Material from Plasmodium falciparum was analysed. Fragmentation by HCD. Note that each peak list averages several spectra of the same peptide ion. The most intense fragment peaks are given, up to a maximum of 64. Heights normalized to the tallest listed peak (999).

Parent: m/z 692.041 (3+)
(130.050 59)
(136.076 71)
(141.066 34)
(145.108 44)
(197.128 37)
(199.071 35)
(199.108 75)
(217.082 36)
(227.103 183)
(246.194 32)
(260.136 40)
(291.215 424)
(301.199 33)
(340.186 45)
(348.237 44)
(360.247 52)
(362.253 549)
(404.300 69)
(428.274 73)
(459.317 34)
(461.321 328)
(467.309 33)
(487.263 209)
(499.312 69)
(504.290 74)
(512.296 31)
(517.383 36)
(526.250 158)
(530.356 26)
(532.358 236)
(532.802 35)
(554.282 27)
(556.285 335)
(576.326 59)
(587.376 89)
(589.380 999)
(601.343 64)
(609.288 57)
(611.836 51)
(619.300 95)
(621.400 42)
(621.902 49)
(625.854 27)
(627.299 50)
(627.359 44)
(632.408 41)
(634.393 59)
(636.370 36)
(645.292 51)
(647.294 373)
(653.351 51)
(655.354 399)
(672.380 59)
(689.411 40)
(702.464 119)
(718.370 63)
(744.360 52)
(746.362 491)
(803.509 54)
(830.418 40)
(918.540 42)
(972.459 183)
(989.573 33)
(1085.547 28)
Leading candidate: [+144.1021]-DLNC[+57.0215]VPEIADTLGAVAK[+144.1021]
How sure: 99%
Elemental formula: C84[13C]6H152N22[15N]2O29S | Theoretical neutral mass: 2073.1020 Da | Residues whose order the peaks leave open: L2-N3, P6-E7
Peak assignments: [(589.380, "y5"), (362.253, "y2"), (746.362, "b5"), (291.215, "y1"), (647.294, "b4"), (461.321, "y3"), (532.358, "y4"), (487.263, "b3"), (227.103, "PE internal"), (972.459, "b7"), (526.250, "PEIAD internal"), (702.464, "y6"), (619.300, "a4"), (199.108, "PE-CO internal"), (718.370, "a5"), (803.509, "y7"), (627.299, "PEIADT internal"), (340.186, "PEI internal"), (145.108, "whole tag"), (918.540, "y8"), (260.136, "b1"), (197.128, "VP internal"), (217.082, "DT internal"), (199.071, "DT-H2O internal"), (989.573, "y9"), (1085.547, "b8")]